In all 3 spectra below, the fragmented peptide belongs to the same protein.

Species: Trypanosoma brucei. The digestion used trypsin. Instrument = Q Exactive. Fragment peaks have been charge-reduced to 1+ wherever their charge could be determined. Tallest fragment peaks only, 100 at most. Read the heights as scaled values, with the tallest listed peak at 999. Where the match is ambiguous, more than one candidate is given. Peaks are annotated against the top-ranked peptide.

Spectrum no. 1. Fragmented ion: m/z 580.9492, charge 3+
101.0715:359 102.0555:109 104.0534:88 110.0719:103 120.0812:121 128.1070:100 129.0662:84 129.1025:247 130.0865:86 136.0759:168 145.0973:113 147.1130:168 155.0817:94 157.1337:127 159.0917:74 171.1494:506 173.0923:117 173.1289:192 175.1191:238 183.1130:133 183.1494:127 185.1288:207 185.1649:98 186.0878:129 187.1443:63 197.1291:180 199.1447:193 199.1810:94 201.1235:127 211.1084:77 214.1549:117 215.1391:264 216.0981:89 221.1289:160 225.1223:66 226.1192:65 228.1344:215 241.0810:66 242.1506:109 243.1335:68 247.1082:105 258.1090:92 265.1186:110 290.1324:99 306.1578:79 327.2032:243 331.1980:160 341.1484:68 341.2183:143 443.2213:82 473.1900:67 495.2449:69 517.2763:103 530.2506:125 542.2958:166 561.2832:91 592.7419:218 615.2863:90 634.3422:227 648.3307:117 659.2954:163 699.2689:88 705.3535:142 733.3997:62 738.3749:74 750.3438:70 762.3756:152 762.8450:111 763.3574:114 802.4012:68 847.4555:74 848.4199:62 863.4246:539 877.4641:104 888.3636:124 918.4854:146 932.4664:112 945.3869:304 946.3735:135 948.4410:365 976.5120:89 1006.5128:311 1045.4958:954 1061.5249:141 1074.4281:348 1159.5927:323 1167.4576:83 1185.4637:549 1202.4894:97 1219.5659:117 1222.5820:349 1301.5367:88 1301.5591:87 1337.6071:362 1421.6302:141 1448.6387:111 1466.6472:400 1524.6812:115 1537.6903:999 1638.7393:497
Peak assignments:
175.1191 y1
306.1578 y2
443.2213 y3
530.2506 y4
659.2954 y5
888.3636 y8
945.3869 y9
1074.4281 y10
1202.4894 y11
1301.5591 y12
199.1447 b2
327.2032 b3
1185.4637 y11-NH3
592.7419 y11-H2O++
1524.6812 y14-H2O
762.8450 y14-H2O++
171.1494 a2
341.2183 internal VQL
101.0715 imm. Q
102.0555 imm. E
104.0534 imm. M
110.0719 imm. H
Top hit: VVQLVQEGGGDESHMR (very strong, 99%)

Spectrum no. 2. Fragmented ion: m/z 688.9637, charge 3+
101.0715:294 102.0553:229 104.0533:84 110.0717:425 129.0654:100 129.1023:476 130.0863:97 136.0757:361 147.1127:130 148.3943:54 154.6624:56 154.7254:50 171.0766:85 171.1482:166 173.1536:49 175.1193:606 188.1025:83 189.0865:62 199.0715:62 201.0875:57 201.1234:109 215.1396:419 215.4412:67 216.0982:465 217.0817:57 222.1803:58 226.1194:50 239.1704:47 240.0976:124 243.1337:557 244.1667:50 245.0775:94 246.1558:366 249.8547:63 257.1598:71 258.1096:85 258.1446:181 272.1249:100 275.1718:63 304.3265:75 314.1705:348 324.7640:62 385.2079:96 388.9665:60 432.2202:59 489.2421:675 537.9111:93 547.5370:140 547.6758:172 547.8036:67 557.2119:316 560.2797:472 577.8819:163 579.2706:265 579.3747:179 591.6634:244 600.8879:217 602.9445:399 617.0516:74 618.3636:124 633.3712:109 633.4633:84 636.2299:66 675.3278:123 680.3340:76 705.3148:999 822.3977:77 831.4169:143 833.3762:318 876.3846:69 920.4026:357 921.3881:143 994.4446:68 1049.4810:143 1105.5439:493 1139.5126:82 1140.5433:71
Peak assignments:
175.1193 y1
246.1558 y2
188.1025 y3++
432.2202 y4
489.2421 y5
705.3148 y7
833.3762 y8
920.4026 y9
243.1337 b2
314.1705 b3
385.2079 b4
215.1396 a2
240.0976 internal GEA-H2O
258.1096 internal GEA
272.1249 internal EAA
101.0715 imm. Q
102.0553 imm. E
104.0533 imm. M
Top hit: LEAAEQMDEQSQSEGGEAR (very strong, 99%)

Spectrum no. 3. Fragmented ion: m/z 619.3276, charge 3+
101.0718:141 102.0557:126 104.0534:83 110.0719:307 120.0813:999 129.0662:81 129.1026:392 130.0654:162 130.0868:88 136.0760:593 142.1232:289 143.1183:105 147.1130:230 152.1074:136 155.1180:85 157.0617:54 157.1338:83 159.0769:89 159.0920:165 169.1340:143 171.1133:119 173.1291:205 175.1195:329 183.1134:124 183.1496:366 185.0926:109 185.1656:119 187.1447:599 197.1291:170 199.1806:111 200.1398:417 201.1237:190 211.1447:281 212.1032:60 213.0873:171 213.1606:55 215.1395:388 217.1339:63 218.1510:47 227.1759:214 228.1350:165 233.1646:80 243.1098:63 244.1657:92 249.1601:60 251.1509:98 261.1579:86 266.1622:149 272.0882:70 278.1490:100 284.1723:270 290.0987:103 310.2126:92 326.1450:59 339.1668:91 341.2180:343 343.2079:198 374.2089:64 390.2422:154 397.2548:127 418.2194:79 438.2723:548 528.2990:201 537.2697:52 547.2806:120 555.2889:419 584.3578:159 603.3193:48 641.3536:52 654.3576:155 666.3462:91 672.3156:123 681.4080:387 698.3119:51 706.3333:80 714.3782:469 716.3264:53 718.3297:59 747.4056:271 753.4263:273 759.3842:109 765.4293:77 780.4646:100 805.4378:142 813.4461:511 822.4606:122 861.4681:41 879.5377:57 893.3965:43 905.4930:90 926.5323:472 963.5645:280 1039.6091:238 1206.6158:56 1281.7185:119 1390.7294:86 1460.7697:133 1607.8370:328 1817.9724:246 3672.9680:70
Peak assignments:
147.1130 y1
284.1723 y2
397.2548 y3
528.2990 y4
714.3782 y5
813.4461 y6
926.5323 y7
1039.6091 y8
1281.7185 y11
215.1395 b2
129.1026 y1-H2O
130.0868 y1-NH3
266.1622 y2-H2O
197.1291 b2-H2O
187.1447 a2
243.1098 internal GGQ
272.0882 internal SSD-H2O
290.0987 internal SSD
101.0718 imm. Q
104.0534 imm. M
110.0719 imm. H
159.0920 imm. W
Top hit: LTSSDAGGQIIVWMLHK (very strong, 99%)

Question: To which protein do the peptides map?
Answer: Uncharacterized protein (Tb05.26K5.80, Q57ZX9).

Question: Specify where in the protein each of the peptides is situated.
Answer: LTSSDAGGQIIVWMLHK (78-94), VVQLVQEGGGDESHMR (778-793), LEAAEQMDEQSQSEGGEAR (1075-1093).

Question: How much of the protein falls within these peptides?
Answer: The peptides include 52 of the 1260 residues of the protein (4%).